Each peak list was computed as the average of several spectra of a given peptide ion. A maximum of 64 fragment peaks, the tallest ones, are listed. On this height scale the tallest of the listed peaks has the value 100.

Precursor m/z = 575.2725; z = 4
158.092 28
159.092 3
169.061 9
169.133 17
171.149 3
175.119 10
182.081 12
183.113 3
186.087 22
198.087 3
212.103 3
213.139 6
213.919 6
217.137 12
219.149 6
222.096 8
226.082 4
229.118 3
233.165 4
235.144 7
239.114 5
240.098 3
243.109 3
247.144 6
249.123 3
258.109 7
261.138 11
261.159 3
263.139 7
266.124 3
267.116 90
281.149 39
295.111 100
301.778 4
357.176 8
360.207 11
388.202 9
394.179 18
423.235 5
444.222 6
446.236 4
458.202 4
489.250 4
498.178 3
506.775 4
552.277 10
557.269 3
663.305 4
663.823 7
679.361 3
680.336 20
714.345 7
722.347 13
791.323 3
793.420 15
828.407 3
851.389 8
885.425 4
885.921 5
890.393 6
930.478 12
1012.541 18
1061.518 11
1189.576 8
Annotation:
175.119: y1 +R
423.235: y3 +TF
552.277: y4 +E
680.336: y5 +Q
793.420: y6 +L
930.478: y7 +H
1061.518: y8 +M
1189.576: y9 +Q
663.823: y10(2+) +H
714.345: y11(2+) +T
885.425: y14(2+) +DNL
186.087: b2 +NA
243.109: b3 +G
663.305: y5-NH3
169.061: b2-NH3
226.082: b3-NH3
158.092: a2
885.921: y14(2+) M+1
Rank 1: NAGTGQDNLTHQMHLQETFR
Assignment confidence: 0.99
Modified residues: none | Calculated mass: 2297.0607 Da | Share of listed intensity explained: 27% | Backbone bonds with an ion: 13 of 19 | Protein's organism: Escherichia coli | Stretches of unproven order: N1-A2, T4-Q6, D7-L9, T18-F19

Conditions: Organism(s): Escherichia coli. Ion dissociation was performed by HCD.